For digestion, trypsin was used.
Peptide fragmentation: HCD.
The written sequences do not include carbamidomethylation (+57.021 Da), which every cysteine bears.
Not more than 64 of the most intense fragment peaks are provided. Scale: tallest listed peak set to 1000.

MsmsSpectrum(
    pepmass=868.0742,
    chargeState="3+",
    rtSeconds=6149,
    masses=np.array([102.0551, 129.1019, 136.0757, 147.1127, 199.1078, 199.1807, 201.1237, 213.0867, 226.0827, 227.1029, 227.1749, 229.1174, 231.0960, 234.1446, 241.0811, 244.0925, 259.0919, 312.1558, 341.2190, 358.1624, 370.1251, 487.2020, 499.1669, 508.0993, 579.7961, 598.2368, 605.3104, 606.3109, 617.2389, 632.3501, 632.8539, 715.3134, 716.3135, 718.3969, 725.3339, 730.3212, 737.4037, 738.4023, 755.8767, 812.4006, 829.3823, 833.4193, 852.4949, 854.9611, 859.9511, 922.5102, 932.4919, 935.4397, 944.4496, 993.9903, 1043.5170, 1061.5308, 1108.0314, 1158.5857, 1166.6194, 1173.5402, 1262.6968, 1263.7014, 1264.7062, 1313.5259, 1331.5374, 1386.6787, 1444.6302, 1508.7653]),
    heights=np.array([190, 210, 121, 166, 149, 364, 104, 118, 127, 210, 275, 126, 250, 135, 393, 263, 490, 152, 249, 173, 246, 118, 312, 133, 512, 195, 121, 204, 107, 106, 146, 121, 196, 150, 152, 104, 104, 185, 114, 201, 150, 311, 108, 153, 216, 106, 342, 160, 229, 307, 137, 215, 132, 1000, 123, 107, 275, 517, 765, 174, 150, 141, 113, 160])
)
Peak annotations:
102.0551: a1
129.1019: y1-H2O
147.1127: y1
199.1078: internal PE-CO
201.1237: internal LS
227.1029: internal PE
229.1174: internal EV
231.0960: a2
234.1446: y2
241.0811: b2-H2O
259.0919: b2
358.1624: internal EEV
370.1251: b3-H2O
487.2020: internal EEEV
499.1669: b4-H2O
579.7961: y10^2
598.2368: b5-H2O
605.3104: y5
715.3134: b6
718.3969: y6
833.4193: y7
932.4919: y8
935.4397: y16-H2O^2
944.4496: y16^2
993.9903: y17^2
1043.5170: y18^2
1061.5308: y9
1108.0314: y19^2
1158.5857: y10
1313.5259: b11-H2O
1331.5374: b11
1386.6787: y12
1444.6302: b12
Proposed sequence: EEEEVVEEDKDLPEVDLEELSK, near certain, 99%
Mass error: -2.3 ppm; Explained intensity: 56%; Cleavages seen: 15 of 21; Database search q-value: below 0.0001